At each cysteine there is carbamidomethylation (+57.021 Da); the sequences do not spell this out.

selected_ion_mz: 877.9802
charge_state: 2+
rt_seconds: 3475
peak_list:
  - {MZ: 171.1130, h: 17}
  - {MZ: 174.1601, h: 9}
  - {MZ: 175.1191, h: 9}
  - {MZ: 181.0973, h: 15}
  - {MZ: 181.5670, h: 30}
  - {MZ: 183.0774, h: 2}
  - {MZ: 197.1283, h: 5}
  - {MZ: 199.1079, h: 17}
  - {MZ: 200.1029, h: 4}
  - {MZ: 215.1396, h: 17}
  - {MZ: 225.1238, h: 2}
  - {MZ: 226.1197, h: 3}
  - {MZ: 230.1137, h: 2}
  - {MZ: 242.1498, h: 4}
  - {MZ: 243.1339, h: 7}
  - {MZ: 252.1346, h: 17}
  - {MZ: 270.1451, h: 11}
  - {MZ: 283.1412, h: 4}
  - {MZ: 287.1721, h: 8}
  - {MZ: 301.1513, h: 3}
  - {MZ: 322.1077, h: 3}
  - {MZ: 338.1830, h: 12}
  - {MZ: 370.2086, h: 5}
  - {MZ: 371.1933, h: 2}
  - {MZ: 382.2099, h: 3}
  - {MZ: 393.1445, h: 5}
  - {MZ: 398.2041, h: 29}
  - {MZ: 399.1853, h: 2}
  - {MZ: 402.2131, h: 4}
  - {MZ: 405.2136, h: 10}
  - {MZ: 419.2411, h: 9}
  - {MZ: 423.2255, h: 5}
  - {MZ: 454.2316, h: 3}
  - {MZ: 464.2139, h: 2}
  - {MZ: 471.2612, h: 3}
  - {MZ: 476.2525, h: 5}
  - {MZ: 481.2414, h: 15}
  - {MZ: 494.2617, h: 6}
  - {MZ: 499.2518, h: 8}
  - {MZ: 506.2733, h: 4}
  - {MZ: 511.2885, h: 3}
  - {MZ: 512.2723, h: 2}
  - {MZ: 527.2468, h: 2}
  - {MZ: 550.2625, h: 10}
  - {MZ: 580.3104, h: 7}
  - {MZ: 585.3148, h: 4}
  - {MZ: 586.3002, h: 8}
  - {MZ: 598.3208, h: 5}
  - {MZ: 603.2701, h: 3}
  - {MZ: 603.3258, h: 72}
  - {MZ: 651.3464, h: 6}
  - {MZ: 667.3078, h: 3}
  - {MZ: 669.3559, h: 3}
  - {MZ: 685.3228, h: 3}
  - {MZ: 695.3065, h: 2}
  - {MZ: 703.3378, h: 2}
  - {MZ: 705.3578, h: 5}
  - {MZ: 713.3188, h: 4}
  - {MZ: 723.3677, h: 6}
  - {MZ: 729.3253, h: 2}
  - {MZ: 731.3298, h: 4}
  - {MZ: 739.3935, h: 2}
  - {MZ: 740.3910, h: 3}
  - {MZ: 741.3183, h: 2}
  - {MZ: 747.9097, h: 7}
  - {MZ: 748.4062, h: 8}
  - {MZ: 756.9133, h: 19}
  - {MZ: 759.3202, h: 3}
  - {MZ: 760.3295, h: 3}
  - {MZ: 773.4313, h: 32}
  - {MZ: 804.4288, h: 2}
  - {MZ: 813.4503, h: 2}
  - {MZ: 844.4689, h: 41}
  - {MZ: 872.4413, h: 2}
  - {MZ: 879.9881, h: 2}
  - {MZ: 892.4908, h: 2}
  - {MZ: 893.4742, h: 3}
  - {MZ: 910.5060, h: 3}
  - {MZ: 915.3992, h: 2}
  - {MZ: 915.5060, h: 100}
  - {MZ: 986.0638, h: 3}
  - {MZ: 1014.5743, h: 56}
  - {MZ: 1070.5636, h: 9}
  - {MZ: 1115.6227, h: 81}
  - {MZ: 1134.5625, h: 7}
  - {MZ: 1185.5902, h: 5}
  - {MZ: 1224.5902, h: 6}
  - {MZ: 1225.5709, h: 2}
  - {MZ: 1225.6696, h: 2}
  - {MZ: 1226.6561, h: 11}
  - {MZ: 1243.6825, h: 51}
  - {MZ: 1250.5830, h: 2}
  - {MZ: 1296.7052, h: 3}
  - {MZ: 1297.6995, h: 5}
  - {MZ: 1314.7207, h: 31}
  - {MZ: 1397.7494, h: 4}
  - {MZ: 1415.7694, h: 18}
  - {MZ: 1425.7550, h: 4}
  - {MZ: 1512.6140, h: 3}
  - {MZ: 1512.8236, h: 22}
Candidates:
1. ELPTAQTVAAK[Acetyl]PSPFR | 99%
Modified residues: acetylation on K11
Formula: C79H127N21O24
Monoisotopic mass: 1753.9363 Da
Error: +5.4 ppm
Bonds covered: 14 of 15
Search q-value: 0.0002
Source protein: Low-affinity phosphate transporter PHO90 (PHO90, P39535)
Fragment matches:
VA internal: 171.1130
y1: 175.1191
PT-H2O internal: 181.0973
PT internal: 199.1079
AQ internal: 200.1029
a2: 215.1396
b2-H2O: 225.1238
QT internal: 230.1137
AK[Acetyl] internal: 242.1498
b2: 243.1339
PTA-H2O internal: 252.1346
PTA internal: 270.1451
TAQ-H2O internal: 283.1412
TAQ internal: 301.1513
PTAQ internal: 398.2041
y3-NH3: 402.2131
y3: 419.2411
b4-H2O: 423.2255
b5-H2O: 494.2617
PTAQT internal: 499.2518
y4: 506.2733
b5: 512.2723
y5-H2O: 585.3148
y5-NH3: 586.3002
PTAQTV internal: 598.3208
y5: 603.3258
b7-H2O: 723.3677
y14-H2O²⁺: 747.9097
y14-NH3²⁺: 748.4062
y14²⁺: 756.9133
y6: 773.4313
y15²⁺: 813.4503
y7: 844.4689
b9-H2O: 893.4742
y8: 915.5060
y9: 1014.5743
y10: 1115.6227
y11-H2O: 1225.6696
y11-NH3: 1226.6561
y11: 1243.6825
y12-H2O: 1296.7052
y12-NH3: 1297.6995
y12: 1314.7207
y13-H2O: 1397.7494
y13: 1415.7694
y14: 1512.8236

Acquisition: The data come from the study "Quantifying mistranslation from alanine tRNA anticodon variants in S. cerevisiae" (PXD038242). Species sampled: Saccharomyces cerevisiae. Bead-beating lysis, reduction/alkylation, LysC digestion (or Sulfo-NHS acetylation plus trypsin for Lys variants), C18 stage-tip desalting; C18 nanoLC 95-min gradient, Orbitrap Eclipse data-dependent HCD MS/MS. Conditions of this sample: material: cells; medium: medium lacking leucine and uracil. The enzyme used for digestion was trypsin. Acquisition: HCD on Orbitrap Eclipse.